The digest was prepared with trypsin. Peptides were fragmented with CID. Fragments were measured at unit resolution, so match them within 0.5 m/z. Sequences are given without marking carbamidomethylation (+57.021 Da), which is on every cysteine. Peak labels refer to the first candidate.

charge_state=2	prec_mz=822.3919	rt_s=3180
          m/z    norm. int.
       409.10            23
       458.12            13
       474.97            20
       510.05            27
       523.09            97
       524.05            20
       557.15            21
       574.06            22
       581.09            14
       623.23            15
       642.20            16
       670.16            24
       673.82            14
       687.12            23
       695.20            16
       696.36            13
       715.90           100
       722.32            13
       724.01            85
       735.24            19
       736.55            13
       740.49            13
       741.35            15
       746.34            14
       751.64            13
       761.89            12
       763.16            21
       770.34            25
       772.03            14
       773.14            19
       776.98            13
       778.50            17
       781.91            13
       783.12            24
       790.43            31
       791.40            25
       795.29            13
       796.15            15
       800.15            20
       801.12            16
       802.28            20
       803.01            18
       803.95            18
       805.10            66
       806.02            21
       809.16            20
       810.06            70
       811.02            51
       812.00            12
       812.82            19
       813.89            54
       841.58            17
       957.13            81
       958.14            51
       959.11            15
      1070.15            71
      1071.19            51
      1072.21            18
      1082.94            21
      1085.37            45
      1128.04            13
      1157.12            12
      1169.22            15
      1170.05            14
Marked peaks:
y3 409.10
b4 474.97
y4 510.05
b5-NH3 557.15
b5 574.06
y5 581.09
b6-NH3 670.16
b6 687.12
y6 695.20
y12^2 715.90
y7 810.06
y8 957.13
y8 M+1 958.14
y9 1070.15
y9 M+1 1071.19
y10 1169.22
Top candidate: VNNM(+15.99)VLFDNATFDK (0.99)
Precursor error: +1.9 ppm
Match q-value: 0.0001
Residues whose order the peaks leave open: V1-N2, N3-M4, F12-K14